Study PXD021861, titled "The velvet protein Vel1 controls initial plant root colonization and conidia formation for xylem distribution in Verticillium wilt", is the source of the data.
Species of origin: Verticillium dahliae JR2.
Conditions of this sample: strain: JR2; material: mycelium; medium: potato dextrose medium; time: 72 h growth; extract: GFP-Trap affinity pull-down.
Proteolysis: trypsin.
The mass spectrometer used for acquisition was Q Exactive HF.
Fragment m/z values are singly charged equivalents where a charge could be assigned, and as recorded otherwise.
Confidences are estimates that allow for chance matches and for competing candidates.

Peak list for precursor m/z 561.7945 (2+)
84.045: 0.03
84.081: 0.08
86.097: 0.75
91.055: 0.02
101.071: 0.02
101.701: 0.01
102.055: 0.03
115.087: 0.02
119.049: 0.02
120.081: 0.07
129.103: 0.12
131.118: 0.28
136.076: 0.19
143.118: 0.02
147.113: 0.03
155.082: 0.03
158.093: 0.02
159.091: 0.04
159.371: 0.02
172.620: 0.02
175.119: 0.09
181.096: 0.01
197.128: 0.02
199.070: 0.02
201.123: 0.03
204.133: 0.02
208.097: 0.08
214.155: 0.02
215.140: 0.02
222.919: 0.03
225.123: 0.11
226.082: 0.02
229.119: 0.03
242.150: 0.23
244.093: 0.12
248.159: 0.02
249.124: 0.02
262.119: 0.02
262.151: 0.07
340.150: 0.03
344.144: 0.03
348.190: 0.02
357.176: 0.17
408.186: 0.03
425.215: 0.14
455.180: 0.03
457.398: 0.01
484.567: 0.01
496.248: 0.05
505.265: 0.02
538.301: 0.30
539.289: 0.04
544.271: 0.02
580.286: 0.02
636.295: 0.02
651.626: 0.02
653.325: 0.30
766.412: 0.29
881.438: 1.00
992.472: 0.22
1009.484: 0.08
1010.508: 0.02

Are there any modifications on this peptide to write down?
No, nothing to report.

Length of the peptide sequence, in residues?
Peptide length = 9 residues.

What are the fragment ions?
y1 = 175.119 | y2 = 262.151 | y3 = 425.215 | y4 = 538.301 | y5 = 653.325 | y6 = 766.412 | y7 = 881.438 | y8 = 1009.484 | b2 = 242.150 | b3 = 357.176 | y1-NH3 = 158.093 | y3-NH3 = 408.186 | y5-NH3 = 636.295 | y8-NH3 = 992.472 | y8-H2O^2 = 496.248 | b2-NH3 = 225.123 | b3-NH3 = 340.150 | a2 = 214.155 | internal DL-CO = 201.123 | internal DL = 229.119 | internal QD = 244.093 | internal DLD = 344.144 | internal LDIY = 505.265 | immonium Q-NH3 = 84.045 | immonium L/I = 86.097 | immonium Q = 101.071 | immonium Y = 136.076

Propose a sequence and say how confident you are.
LQDLDIYSR (confident)

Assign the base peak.
The ion y7 accounts for m/z 881.438: the last 7 residues (DLDIYSR), charge 1+.